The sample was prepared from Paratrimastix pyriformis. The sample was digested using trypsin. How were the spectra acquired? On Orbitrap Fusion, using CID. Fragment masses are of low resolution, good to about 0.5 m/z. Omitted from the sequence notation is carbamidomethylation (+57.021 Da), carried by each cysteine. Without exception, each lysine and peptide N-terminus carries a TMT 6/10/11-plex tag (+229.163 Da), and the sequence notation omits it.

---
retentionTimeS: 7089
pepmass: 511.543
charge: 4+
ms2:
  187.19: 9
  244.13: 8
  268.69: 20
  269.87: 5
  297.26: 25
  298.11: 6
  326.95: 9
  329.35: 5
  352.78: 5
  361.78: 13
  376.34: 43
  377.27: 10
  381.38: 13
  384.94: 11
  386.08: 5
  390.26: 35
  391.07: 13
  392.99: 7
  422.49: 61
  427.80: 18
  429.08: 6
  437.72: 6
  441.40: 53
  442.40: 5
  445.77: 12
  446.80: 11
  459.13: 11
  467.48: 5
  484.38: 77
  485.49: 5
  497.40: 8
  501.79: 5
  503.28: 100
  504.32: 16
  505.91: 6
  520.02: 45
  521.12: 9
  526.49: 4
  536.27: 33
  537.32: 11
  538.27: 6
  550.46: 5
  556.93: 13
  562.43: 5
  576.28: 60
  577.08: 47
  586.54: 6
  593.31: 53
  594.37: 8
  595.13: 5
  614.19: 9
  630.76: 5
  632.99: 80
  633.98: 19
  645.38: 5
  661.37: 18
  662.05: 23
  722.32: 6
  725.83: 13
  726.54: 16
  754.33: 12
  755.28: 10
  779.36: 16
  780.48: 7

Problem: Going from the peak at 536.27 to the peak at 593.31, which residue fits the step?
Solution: Spacing 57.04 -> glycine (G), residue mass 57.02.

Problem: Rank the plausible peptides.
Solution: HTALMAIALIGEGCK
Conf.: very strong, 99%
Alternatives: none in contention

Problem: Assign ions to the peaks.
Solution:
| m/z | ion |
|---|---|
| 376.34 | y1 |
| 536.27 | y2 |
| 268.69 | y2^2 |
| 593.31 | y3 |
| 297.26 | y3^2 |
| 722.32 | y4 |
| 361.78 | y4^2 |
| 779.36 | y5 |
| 390.26 | y5^2 |
| 503.28 | y7^2 |
| 630.76 | y10^2 |
| 326.95 | b4^2 |
| 427.80 | b6^2 |
| 484.38 | b7^2 |
| 520.02 | b8^2 |
| 576.28 | b9^2 |
| 632.99 | b10^2 |
| 661.37 | b11^2 |
| 725.83 | b12^2 |
| 754.33 | b13^2 |
| 377.27 | y1 iso1 |
| 537.32 | y2 iso1 |
| 594.37 | y3 iso1 |
| 780.48 | y5 iso1 |

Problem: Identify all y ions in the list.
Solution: y1, y2, y3, y4, y5, y7 and y10.